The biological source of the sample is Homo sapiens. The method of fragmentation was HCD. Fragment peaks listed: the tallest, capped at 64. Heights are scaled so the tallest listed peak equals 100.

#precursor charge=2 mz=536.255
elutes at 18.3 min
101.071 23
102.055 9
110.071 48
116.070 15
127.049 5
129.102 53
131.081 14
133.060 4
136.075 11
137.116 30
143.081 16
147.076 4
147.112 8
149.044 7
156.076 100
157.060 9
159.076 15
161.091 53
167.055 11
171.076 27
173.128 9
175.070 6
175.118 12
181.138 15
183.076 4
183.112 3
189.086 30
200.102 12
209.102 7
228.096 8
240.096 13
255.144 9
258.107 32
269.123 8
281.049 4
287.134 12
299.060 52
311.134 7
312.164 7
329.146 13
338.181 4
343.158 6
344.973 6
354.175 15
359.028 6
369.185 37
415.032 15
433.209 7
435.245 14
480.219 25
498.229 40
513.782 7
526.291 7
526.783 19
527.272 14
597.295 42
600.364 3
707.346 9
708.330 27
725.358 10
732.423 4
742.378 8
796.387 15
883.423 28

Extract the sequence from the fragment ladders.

The 2+ precursor ion, m/z 536.255, has neutral mass 1070.495 Da.

y ladder from the C-terminus, baseline water + proton = 19.018:
y1 156.076: +137.058 = H
y2 255.144: +99.068 = V
y3 312.164: +57.020 = G
y4 369.185: +57.021 = G
y5 498.229: +129.044 = E
y6 597.295: +99.066 = V
y7 725.358: +128.063 = Q
y8 796.387: +71.029 = A
y9 883.423: +87.036 = S
Delta (MH+ - last y): 188.08 = a gap (could be G + M, or S + T, in either order)

Combined: <gap 188.08>SAQVEGGVH. These steps give only the mass of each gap.

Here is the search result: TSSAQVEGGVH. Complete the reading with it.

TS weighs 188.080, for the gap of 188.08.
Calculated mass 1070.499 Da; observed 1070.495 Da.

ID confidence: 0.99
Peaks accounted for: Q immonium (101.071); E immonium (102.055); H immonium (110.071); SA-CO internal (131.081); SS-CO internal (147.076); y1 (156.076); SS-H2O internal (157.060); SA internal (159.076); a2 (161.091); b2-H2O (171.076); SS internal (175.070); b2 (189.086); AQ internal (200.102); y2 (255.144); b3-H2O (258.107); SAQ-H2O internal (269.123); SAQ internal (287.134); y3 (312.164); b4-H2O (329.146); VEGG internal (343.158); y7-H2O 2+ (354.175); y4 (369.185); y9-H2O 2+ (433.209); y5-H2O (480.219); y5 (498.229); y6 (597.295); y7-H2O (707.346); y7-NH3 (708.330); y7 (725.358); y8 (796.387); y9 (883.423)